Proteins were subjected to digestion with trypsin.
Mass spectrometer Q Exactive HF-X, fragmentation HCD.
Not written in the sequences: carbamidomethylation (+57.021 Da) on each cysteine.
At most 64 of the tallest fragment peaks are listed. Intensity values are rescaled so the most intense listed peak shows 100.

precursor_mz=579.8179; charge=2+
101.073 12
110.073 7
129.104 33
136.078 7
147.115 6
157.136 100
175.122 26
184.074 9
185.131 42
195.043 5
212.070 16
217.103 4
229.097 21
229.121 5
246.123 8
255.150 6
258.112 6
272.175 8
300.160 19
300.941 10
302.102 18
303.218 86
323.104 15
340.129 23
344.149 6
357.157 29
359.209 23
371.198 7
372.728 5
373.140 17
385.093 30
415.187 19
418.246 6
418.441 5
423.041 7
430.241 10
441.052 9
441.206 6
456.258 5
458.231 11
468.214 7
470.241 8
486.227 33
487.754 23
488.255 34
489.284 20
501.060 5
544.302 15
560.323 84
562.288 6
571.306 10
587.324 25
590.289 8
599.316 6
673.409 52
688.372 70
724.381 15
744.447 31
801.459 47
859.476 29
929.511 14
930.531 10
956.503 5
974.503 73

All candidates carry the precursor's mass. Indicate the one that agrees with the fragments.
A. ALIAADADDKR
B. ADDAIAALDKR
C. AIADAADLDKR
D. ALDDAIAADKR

The answer is D.

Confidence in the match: 99%
Peaks accounted for:
  157.14 a(2)
  303.22 y(2)
  560.32 y(5)
  974.50 y(9)
  673.41 y(6)
  185.13 b(2)
  486.23 b(5)
  744.45 y(7)
  859.48 y(8)
  175.12 y(1)
  487.75 y(9)²⁺
  489.28 y(4)
  415.19 b(4)
  300.16 b(3)
  302.10 int. DDA
  544.30 y(10)²⁺
  458.23 a(5)
  571.31 precursor-NH3²⁺
  430.24 y(8)²⁺
  371.20 int. DAIA
  468.21 b(5)-H2O
  418.25 y(3)
  344.15 int. LDD
  599.32 b(6)
  258.11 int. AAD
  229.12 int. LD
  372.73 y(7)²⁺